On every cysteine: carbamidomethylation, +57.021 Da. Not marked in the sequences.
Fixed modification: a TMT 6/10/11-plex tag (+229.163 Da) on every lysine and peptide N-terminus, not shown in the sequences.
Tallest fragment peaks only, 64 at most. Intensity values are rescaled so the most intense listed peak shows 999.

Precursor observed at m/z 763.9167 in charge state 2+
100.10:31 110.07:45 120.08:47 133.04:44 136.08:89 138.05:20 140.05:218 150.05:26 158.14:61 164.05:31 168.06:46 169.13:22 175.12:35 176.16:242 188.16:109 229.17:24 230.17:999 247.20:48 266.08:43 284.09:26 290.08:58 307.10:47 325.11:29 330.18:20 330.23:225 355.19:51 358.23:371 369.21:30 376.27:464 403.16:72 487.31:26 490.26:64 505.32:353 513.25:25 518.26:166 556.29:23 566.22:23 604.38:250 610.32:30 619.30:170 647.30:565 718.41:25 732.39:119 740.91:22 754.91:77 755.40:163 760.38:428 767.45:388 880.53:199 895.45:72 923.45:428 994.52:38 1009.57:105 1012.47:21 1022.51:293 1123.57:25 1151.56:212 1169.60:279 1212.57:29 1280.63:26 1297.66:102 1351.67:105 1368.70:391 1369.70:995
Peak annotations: 376.27 -> y1; 505.32 -> y2; 604.38 -> y3; 767.45 -> y4; 880.53 -> y5; 1009.57 -> y6; 1169.60 -> y7; 358.23 -> b1; 518.26 -> b2; 647.30 -> b3; 760.38 -> b4; 923.45 -> b5; 1022.51 -> b6; 1151.56 -> b7; 487.31 -> y2-H2O; 330.23 -> a1; 490.26 -> a2; 619.30 -> a3; 732.39 -> a4; 895.45 -> a5; 994.52 -> a6; 754.91 -> parent-H2O 2+; 755.40 -> parent-NH3 2+; 290.08 -> internal CE; 403.16 -> internal CEI; 566.22 -> internal CEIY; 133.04 -> C(cam) immonium; 136.08 -> Y immonium; 230.17 -> tag ion
Candidate: QCEIYVEK [high]
Modified residues: only the fixed ones | Chemical formula: C62[13C]8H113N13[15N]2O20S | Mass error: -1.8 ppm | Matched intensity: 69% | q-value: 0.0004 | Species: Nematostella vectensis | Precursor neutral mass: 1525.819 Da | Residues whose order the peaks leave open: none

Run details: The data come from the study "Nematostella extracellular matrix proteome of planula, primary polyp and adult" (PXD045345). The sample was sourced from Nematostella vectensis. Experimental condition: material: decellularized mesoglea (extracellular matrix). Protease for the digest: trypsin. Data acquired on Q Exactive.